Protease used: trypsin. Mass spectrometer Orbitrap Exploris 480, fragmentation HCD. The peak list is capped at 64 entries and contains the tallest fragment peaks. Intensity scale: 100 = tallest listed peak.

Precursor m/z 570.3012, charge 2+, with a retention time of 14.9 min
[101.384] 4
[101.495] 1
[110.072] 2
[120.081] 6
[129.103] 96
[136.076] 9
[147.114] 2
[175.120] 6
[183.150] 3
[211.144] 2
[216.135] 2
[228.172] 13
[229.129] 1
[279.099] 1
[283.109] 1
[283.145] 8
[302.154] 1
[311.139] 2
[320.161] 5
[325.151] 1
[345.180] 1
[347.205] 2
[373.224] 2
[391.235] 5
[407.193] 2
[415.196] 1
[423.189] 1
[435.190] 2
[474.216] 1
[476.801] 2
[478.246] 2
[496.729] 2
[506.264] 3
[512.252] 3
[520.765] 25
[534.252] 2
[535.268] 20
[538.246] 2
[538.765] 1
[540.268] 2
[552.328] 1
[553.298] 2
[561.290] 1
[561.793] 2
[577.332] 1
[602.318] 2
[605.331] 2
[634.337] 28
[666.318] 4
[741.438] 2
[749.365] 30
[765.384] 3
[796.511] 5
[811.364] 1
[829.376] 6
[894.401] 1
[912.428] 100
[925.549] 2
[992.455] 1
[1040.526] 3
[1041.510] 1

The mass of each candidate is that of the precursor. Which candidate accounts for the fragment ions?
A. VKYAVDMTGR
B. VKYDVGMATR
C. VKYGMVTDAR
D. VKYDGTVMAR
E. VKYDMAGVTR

Answer: B

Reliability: very strong
Assigned peaks: 136.076 immonium Y, 175.120 y1, 211.144 b2-NH3, 228.172 b2, 279.099 int. YD, 347.205 y3, 373.224 b3-H2O, 391.235 b3, 407.193 int. KYD, 435.190 int. YDVG, 478.246 y4, 506.264 b4, 512.252 y9-NH3^2, 520.765 y9^2, 535.268 y5, 561.290 precursor-H2O^2, 577.332 a5, 605.331 b5, 634.337 y6, 749.365 y7, 912.428 y8, 1040.526 y9